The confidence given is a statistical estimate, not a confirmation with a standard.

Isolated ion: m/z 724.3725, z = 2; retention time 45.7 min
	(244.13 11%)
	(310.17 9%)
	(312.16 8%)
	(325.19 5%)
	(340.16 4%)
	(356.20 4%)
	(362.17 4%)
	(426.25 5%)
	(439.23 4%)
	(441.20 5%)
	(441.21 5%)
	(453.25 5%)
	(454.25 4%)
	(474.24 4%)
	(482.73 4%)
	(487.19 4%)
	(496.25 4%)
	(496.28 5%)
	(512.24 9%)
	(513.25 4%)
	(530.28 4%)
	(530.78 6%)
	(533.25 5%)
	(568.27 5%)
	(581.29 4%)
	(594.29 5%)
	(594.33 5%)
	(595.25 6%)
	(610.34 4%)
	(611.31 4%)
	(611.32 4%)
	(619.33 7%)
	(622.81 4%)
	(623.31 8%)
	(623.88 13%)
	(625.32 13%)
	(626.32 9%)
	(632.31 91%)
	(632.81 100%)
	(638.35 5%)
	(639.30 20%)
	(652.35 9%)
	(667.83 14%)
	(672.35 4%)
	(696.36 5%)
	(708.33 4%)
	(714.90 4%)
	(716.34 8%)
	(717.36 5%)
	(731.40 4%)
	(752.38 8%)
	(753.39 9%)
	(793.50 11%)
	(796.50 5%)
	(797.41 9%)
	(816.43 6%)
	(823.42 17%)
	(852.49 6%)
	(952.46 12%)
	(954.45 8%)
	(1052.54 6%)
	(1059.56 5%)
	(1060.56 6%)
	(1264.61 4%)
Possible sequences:
- IAPDVEALAEEYK - 0.99
PTMs: none; Calculated mass: 1446.7242 Da; Explained intensity: 55%; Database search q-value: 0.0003; Protein match: Thioredoxin (trxA, A0A076IT73); Precursor neutral mass: 1446.730 Da; Stretches of unproven order: P3-V5, Y12-K13
Explained peaks: 310.17 [y2] | 568.27 [y4] | 639.30 [y5] | 752.38 [y6] | 823.42 [y7] | 952.46 [y8] | 632.31 [y11^2+] | 667.83 [y12^2+] | 496.28 [b5] | 625.32 [b6] | 696.36 [b7] | 623.31 [y11-18^2+] | 312.16 [int. PDV] | 441.20 [int. PDVE] | 512.24 [int. PDVEA] | 632.81 [y11^2+ M+1]

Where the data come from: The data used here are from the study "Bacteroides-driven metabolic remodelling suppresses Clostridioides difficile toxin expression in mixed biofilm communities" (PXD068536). Organism(s): Phocaeicola dorei CL02T00C15. Sample details: strain: CL02T00C15; medium: SAB+ broth. Digest: trypsin. Instrument for these spectra: timsTOF Pro.